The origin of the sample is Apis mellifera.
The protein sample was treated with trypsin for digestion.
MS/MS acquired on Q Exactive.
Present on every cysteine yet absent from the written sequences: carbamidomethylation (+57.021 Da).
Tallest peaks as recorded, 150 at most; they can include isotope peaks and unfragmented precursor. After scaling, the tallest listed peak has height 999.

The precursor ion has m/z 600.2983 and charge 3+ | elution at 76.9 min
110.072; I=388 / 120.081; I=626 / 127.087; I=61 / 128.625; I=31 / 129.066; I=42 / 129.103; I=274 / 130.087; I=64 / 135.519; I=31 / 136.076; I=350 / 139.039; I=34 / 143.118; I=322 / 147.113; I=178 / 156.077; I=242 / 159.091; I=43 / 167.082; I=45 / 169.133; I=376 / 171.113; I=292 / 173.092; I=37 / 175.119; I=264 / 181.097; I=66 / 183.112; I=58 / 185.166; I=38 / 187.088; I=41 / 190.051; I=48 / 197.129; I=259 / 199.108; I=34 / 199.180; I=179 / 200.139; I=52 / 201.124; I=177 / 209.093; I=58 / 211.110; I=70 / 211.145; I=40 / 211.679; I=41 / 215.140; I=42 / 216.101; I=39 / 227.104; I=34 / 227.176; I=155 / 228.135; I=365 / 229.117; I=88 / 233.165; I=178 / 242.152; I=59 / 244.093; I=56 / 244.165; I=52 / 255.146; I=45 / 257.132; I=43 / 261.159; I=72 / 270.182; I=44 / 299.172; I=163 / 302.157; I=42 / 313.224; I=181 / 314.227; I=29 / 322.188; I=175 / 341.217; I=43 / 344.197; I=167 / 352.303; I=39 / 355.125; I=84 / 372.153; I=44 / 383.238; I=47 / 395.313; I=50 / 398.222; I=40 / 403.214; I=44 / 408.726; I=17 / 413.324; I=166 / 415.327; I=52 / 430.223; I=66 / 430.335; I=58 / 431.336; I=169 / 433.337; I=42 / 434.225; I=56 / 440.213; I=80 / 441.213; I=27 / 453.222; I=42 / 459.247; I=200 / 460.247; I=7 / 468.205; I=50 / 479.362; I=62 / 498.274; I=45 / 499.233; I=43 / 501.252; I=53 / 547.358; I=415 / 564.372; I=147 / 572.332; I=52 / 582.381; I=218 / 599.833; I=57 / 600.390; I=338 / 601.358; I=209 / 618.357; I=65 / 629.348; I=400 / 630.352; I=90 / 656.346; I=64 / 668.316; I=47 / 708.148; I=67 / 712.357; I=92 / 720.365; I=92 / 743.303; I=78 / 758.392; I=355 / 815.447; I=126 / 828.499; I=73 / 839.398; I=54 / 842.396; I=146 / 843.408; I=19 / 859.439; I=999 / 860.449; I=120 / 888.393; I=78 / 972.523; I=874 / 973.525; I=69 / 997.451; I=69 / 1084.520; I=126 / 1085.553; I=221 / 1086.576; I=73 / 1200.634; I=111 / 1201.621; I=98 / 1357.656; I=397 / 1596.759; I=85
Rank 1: unidentified
Neutral mass: 1797.873 Da
Several fragments fit a peptide of similar m/z: LGGIQQDILTEGLHFR [z=3] - b2 171.113, y1 175.119, b3 228.135, y2 322.188, b4 341.217, y3 459.247, y4 572.332, y5 629.348, y6 758.392, y7 859.439, y8 972.523, y10 1200.634